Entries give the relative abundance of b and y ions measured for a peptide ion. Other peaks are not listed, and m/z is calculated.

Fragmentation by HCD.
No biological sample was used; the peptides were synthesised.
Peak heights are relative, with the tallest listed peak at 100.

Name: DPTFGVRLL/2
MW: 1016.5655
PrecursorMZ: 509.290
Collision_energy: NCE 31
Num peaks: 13
132.102 15 y1
213.087 19 b2
245.186 3 y2
314.135 25 b3
352.726 8 y6(2+)
387.201 3 b7(2+)
401.287 9 y3
451.777 22 y8(2+)
500.355 9 y4
518.225 2 b5
557.377 100 y5
704.445 77 y6
805.493 50 y7

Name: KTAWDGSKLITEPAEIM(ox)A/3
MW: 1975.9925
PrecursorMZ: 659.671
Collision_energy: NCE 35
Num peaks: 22
230.150 10 b2
237.090 100 y2
301.187 5 b3
350.174 15 y3
487.266 10 b4
494.267 13 b9(2+)
550.809 7 b10(2+)
601.332 3 b11(2+)
602.293 20 b5
647.307 5 y6
659.850 5 y12(2+)
665.854 43 b12(2+)
714.380 6 b13(2+)
746.347 13 b7
749.899 26 b14(2+)
814.420 51 b15(2+)
870.962 4 b16(2+)
874.442 12 b8
987.526 10 b9
1100.610 10 b10
1201.658 4 b11
1330.700 11 b12

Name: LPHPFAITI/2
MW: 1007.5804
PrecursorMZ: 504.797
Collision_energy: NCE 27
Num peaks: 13
132.102 49 y1
211.144 2 b2
233.150 100 y2
332.184 3 b6(2+)
348.203 18 b3
388.726 2 b7(2+)
439.250 15 b8(2+)
592.324 3 b5
661.392 1 y6
663.361 43 b6
776.445 96 b7
877.493 37 b8
895.504 2 y8

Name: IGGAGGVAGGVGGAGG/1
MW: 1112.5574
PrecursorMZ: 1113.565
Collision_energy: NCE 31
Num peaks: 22
133.061 7 y2
228.134 10 b3
261.119 14 y4
318.141 51 y5
356.193 12 b5
413.214 40 b6
417.209 21 y6
474.231 32 y7
512.283 62 b7
531.252 68 y8
583.320 53 b8
602.289 100 y9
640.341 22 b9
697.363 76 b10
796.431 66 b11
815.401 17 y12
853.453 16 b12
910.474 16 b13
943.459 17 y14
981.511 26 b14
1000.481 11 y15
1038.533 13 b15

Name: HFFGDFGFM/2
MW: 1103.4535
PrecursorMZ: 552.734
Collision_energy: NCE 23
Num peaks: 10
150.058 70 y1
285.135 2 b2
297.127 22 y2
354.148 2 y3
404.674 12 b7(2+)
478.208 3 b8(2+)
604.251 10 b5
751.320 12 b6
808.341 100 b7
955.410 91 b8

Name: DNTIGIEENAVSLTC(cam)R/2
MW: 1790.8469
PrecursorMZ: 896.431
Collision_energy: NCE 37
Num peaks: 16
175.119 18 y1
230.077 62 b2
331.125 44 b3
335.150 11 y2
436.197 22 y3
501.230 7 b5
549.281 12 y4
636.313 51 y5
735.382 21 y6
806.419 18 y7
920.462 34 y8
1049.504 39 y9
1178.547 71 y10
1291.631 19 y11
1348.653 100 y12
1461.737 11 y13

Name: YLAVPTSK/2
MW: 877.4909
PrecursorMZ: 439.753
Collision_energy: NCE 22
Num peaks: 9
234.145 1 y2
277.155 47 b2
348.192 11 b3
358.221 3 y7(2+)
432.245 30 y4
447.260 2 b4
531.314 10 y5
602.351 100 y6
715.435 10 y7

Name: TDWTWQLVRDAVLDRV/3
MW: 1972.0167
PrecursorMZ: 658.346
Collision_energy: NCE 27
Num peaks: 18
217.082 25 b2
274.187 5 y2
389.214 2 y3
403.161 10 b3
472.270 11 y8(2+)
502.298 13 y4
504.209 8 b4
521.804 14 y9(2+)
578.346 17 y10(2+)
601.367 9 y5
642.375 32 y11(2+)
651.317 4 b10(2+)
672.404 4 y6
735.415 86 y12(2+)
785.939 100 y13(2+)
787.431 4 y7
878.978 92 y14(2+)
936.492 15 y15(2+)

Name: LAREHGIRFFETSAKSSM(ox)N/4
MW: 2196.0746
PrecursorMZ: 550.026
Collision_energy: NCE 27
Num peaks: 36
133.061 89 y1
280.096 5 y2
304.169 18 b5(2+)
332.680 5 b6(2+)
367.128 3 y3
370.666 5 y7(2+)
409.896 7 b10(3+)
421.190 5 y8(2+)
452.911 71 b11(3+)
454.160 5 y4
467.272 1 b8(2+)
470.272 4 b4
486.593 42 b12(3+)
511.917 36 y13(3+)
515.604 4 b13(3+)
539.283 7 b14(3+)
540.807 4 b9(2+)
576.611 3 y15(3+)
582.255 18 y5
607.331 4 b5
610.992 7 b16(3+)
614.341 14 b10(2+)
640.003 27 b17(3+)
653.292 30 y6
671.658 5 y17(3+)
678.862 100 b11(2+)
689.014 42 b18(3+)
695.337 12 y18(3+)
729.386 30 b12(2+)
740.324 27 y7
767.372 11 y13(2+)
772.902 11 b13(2+)
795.883 10 y14(2+)
808.421 23 b14(2+)
841.372 8 y8
872.468 3 b15(2+)

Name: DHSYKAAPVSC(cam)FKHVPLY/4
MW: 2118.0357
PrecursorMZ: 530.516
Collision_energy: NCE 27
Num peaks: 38
182.081 93 y1
253.093 32 b2
295.165 11 y2
316.145 5 b5(2+)
340.125 6 b3
351.664 14 b6(2+)
387.182 41 b7(2+)
392.218 41 y3
435.709 9 b8(2+)
449.569 26 y11(3+)
473.248 4 y12(3+)
485.243 42 b9(2+)
491.286 4 y4
503.188 7 b4
528.759 8 b10(2+)
532.273 3 y8(2+)
539.625 1 y14(3+)
543.593 25 b14(3+)
575.789 4 y9(2+)
576.616 100 b15(3+)
593.980 3 y15(3+)
608.774 4 b11(2+)
608.966 26 b16(3+)
622.991 13 y16(3+)
625.324 8 y10(2+)
628.345 2 y5
631.283 10 b5
646.661 53 b17(3+)
673.850 52 y11(2+)
702.321 6 b6
709.368 8 y12(2+)
744.887 6 y13(2+)
746.356 2 b13(2+)
773.358 11 b7
814.886 3 b14(2+)
864.420 8 b15(2+)
969.479 4 b9
1150.571 2 y9

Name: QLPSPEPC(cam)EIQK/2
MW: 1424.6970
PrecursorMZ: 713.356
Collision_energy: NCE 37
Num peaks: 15
147.113 7 y1
242.150 15 b2
275.171 7 y2
339.203 3 b3
387.694 14 y6(2+)
388.255 8 y3
500.742 12 y8(2+)
544.258 3 y9(2+)
677.329 7 y5
774.381 100 y6
903.424 7 y7
1000.477 31 y8
1038.456 2 b9
1087.509 9 y9
1184.562 17 y10